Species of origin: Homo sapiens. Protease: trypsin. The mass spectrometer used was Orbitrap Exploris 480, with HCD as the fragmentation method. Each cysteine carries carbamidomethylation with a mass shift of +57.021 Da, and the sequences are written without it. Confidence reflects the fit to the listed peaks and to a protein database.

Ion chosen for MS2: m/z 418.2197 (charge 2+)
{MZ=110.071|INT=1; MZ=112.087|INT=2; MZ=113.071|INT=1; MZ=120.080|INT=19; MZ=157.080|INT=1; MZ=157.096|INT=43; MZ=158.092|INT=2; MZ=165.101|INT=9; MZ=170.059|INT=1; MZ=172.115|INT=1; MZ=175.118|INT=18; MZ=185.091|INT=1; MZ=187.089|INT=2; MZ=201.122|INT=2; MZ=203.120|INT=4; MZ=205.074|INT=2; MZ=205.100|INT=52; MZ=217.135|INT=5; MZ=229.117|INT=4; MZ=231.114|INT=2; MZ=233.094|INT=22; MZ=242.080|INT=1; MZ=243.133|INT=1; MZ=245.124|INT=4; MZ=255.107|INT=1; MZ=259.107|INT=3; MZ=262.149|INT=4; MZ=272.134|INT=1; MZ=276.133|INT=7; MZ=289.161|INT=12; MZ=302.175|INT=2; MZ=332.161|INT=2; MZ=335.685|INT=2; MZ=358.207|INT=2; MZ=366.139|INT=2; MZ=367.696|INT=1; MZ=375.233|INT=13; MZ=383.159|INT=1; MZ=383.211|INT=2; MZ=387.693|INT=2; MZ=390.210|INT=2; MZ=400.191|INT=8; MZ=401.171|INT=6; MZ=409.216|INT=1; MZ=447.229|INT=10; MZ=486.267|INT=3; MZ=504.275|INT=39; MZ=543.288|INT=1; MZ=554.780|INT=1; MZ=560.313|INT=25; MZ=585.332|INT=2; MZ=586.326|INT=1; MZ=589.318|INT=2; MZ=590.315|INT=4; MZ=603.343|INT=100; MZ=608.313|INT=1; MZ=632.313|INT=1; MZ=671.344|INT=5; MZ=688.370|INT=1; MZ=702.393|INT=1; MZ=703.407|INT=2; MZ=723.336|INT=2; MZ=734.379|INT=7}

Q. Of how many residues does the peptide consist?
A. 7 residues in total.

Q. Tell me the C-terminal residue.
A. It is arginine (R).

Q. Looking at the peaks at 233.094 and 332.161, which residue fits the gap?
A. Measured gap 99.067 versus residue mass 99.068: a match to valine (V).

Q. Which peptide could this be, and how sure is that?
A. TMVEISR - 99%

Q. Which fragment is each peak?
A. 112.087 R-NH3 immonium; 158.092 y1-NH3; 175.118 y1; 201.122 IS internal; 203.120 MV-CO internal; 205.100 a2; 229.117 VE internal; 231.114 MV internal; 233.094 b2; 243.133 EI internal; 245.124 y2-NH3; 262.149 y2; 302.175 y5 2+; 332.161 b3; 358.207 y3-NH3; 367.696 y6 2+; 375.233 y3; 409.216 p-H2O 2+; 486.267 y4-H2O; 504.275 y4; 585.332 y5-H2O; 603.343 y5; 734.379 y6

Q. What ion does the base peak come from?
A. Ion y5 is the peak at m/z 603.343: the last 5 residues (VEISR), charge 1+.

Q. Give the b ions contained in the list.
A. b2 and b3.